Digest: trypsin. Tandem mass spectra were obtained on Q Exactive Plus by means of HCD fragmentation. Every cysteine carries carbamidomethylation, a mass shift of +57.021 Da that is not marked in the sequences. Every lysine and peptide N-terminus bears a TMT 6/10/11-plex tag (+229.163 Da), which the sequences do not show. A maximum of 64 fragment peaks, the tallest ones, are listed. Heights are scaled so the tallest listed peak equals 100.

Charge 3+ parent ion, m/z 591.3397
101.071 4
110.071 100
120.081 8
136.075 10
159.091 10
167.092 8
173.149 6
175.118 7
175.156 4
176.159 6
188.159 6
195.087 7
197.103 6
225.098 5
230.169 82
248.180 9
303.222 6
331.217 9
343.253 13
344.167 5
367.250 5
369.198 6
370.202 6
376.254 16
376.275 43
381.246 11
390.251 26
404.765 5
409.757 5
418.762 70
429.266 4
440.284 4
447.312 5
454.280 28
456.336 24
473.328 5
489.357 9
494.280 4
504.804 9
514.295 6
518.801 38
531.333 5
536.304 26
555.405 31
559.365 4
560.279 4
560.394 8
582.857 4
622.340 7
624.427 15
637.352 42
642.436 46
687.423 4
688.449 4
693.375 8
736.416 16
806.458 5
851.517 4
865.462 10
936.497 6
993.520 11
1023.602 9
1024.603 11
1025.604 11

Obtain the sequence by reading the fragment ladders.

From precursor m/z 591.3397 and charge 3+, the neutral mass comes to 1770.997 Da.

For the y series, read from the C-terminus and start from water plus a proton (19.018):
y1 376.275: +357.257 = K(+229.16)
y2 536.304: +160.029 = C(+57.02)
y3 637.352: +101.048 = T
y4 736.416: +99.064 = V
y5 865.462: +129.046 = E
y6 936.497: +71.035 = A
y7 993.520: +57.023 = G
From the final y ion to the whole peptide (MH+): 778.48 = unidentified residues

b series read N-terminus first; origin at a proton (1.007):
b1 343.253: +342.246 = L/I with the terminal +229.16
b2 456.336: +113.083 = L/I
b3 555.405: +99.069 = V
b4 642.436: +87.031 = S

Across the two ladders, b 642.436 to the complement of y 993.520: 137.06 = H

The peptide comes out as LLVSHGAEVTCK, calculated mass 1771.007 Da. Caveat: nothing in these steps tells L from I.

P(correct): 99%
Interpreted peaks:
* 376.28 = y1
* 536.30 = y2
* 637.35 = y3
* 736.42 = y4
* 865.46 = y5
* 936.50 = y6
* 993.52 = y7
* 343.25 = b1
* 456.34 = b2
* 555.41 = b3
* 642.44 = b4
* 390.25 = b5^2+
* 418.76 = b6^2+
* 454.28 = b7^2+
* 518.80 = b8^2+
* 624.43 = b4-H2O
* 381.25 = b5-H2O^2+
* 409.76 = b6-H2O^2+
* 167.09 = internal HG-CO
* 195.09 = internal HG
* 197.10 = internal SH-CO
* 225.10 = internal SH
* 110.07 = H immonium
* 230.17 = tag ion